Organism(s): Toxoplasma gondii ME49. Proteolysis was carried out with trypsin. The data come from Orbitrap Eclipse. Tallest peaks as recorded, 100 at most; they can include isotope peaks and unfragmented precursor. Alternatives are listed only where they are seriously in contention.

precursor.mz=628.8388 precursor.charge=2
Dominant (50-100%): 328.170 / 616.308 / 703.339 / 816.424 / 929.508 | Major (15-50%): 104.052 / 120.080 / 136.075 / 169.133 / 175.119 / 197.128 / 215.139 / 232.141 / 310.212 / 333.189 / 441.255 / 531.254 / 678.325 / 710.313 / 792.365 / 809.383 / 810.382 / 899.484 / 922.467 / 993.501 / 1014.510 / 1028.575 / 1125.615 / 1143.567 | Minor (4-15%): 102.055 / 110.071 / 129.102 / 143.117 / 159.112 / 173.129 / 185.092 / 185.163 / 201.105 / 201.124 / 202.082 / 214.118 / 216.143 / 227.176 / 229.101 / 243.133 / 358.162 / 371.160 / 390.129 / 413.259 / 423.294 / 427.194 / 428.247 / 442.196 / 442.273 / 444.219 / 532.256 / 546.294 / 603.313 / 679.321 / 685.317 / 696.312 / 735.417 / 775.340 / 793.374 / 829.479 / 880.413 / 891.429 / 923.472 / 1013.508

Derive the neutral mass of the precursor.
Computed: 1255.663 Da. Method: (m/z − 1.00728) × 2.

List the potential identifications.
MPVLLSPADASR
Match probability: 99%
Next best: none close

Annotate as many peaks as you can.
y1 at 175.119; y3 at 333.189; y6 at 616.308; y7 at 703.339; y8 at 816.424; y9 at 929.508; y10 at 1028.575; b2 at 229.101; b3 at 328.170; b4 at 441.255; a2 at 201.105; a4 at 413.259; int PV-28 at 169.133; int SP at 185.092; int PV at 197.128; int LL at 227.176; int PVL at 310.212; int SPAD at 371.160; int PADAS at 442.196; Imm-M at 104.052
Probably mixed in: LSGHEGEVLAVNFSPDGR (3+, m/z 628.65): b2 at 201.124; y2 at 232.141; y4 at 444.219; y5 at 531.254; y6 at 678.325; b7 at 710.313; y7 at 792.365; b8 at 809.383; y8 at 891.429; b9 at 922.467; b10 at 993.501